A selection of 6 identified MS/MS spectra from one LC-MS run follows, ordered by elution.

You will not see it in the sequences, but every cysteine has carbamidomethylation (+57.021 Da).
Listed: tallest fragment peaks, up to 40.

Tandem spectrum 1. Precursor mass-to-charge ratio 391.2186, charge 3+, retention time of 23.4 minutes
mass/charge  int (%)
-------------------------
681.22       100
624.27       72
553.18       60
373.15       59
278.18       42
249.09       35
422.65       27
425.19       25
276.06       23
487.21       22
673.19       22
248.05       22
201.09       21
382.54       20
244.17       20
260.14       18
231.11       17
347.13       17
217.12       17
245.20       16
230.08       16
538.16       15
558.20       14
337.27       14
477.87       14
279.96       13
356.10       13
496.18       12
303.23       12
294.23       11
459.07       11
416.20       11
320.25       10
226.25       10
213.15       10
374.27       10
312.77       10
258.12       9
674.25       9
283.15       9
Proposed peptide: AQEGLDAAIKR
Confidence: probable
Explained peaks: 303.23 y2; 337.27 y6^2; 416.20 y3; 487.21 y4; 558.20 y5; 673.19 y6; 674.25 y6 M+1

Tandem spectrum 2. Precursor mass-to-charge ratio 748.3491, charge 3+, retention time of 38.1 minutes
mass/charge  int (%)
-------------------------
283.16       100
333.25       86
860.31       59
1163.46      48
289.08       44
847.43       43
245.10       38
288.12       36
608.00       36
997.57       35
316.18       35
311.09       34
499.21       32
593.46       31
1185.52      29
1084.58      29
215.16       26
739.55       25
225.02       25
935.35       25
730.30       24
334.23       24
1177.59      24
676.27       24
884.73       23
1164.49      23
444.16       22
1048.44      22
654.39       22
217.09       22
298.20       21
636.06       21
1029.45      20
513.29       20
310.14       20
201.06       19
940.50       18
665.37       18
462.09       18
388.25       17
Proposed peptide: SVCQFDESLEENEYRPLK
Confidence: probable
Explained peaks: 513.29 y4; 676.27 y5; 884.73 y14^2; 1029.45 y16^2; 1048.44 y8; 1177.59 y9

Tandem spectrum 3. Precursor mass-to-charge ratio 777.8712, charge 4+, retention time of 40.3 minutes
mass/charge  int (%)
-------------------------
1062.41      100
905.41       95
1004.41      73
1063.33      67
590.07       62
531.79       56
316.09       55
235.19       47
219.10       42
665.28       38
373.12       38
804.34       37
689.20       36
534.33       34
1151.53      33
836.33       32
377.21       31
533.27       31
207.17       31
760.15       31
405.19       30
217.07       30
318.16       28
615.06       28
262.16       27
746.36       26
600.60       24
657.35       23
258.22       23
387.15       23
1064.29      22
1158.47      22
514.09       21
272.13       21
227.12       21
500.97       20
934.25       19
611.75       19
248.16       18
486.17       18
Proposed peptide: TPSAEEPKEETPFQSFQLPESSETERK
Confidence: probable
Explained peaks: 258.22 a3 or y4-H2O^2; 486.17 b5; 531.79 y9^2; 533.27 y4; 600.60 b11^2; 615.06 b6; 836.33 y7; 1062.41 y9; 1063.33 y9 M+1; 1158.47 y10-NH3

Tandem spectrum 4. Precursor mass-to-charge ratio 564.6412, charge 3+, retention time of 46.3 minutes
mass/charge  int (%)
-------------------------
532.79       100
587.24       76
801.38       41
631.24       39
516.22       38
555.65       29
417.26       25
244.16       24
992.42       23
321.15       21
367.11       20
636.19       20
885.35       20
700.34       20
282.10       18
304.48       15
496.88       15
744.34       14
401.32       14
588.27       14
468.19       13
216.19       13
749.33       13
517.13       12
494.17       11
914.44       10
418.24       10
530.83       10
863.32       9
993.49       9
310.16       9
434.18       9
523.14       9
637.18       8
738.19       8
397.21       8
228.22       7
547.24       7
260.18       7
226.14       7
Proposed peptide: AEQHGIINELAVLER
Confidence: secure
Explained peaks: 417.26 y3; 496.88 b9^2; 516.22 y4; 517.13 y4 M+1; 523.14 b5; 587.24 y5; 588.27 y5 M+1; 636.19 b6; 637.18 b6 M+1; 700.34 y6; 749.33 b7; 863.32 b8; 992.42 b9; 993.49 b9 M+1

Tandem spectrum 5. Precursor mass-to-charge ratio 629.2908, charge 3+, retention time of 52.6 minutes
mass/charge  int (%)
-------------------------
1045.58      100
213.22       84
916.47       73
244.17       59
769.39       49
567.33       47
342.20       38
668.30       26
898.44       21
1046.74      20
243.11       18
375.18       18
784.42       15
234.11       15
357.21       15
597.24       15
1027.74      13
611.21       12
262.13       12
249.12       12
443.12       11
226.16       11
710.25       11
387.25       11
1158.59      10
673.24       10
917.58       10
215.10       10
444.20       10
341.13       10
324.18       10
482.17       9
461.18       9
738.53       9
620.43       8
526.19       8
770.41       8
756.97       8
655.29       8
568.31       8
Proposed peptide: NFLPGADCLSTIDCFR
Confidence: probable
Explained peaks: 234.11 a2; 244.17 b2-H2O; 262.13 b2; 357.21 b3-H2O; 375.18 b3; 482.17 y3; 597.24 y4; 710.25 y5; 898.44 y7

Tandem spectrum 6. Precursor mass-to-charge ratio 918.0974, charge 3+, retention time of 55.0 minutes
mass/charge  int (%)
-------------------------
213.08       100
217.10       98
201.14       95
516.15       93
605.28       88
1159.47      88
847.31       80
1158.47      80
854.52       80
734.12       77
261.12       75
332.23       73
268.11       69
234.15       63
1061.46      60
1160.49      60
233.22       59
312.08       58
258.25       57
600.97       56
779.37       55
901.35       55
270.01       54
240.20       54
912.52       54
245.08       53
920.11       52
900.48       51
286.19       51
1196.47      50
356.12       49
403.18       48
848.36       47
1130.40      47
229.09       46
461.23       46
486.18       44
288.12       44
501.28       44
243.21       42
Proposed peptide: DITDAIKDEFDDTDPDVIETSIER
Confidence: probable
Explained peaks: 229.09 b2; 312.08 b3-H2O; 501.28 b9^2; 516.15 b5; 605.28 y5; 847.31 y7; 848.36 y7 M+1; 1061.46 y9; 1130.40 b10-H2O; 1158.47 y10

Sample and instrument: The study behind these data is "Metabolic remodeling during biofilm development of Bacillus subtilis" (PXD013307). Sampled organism(s): Bacillus subtilis subsp. subtilis NCIB 3610 = ATCC 6051 = DSM 10. The sample: strain: NCIB 3610; material: pellicle biofilm cells; time: 32 h. The proteins were cleaved with trypsin. Note that fragmentation was by HCD. The fragment scans are low resolution (about ±0.5 m/z).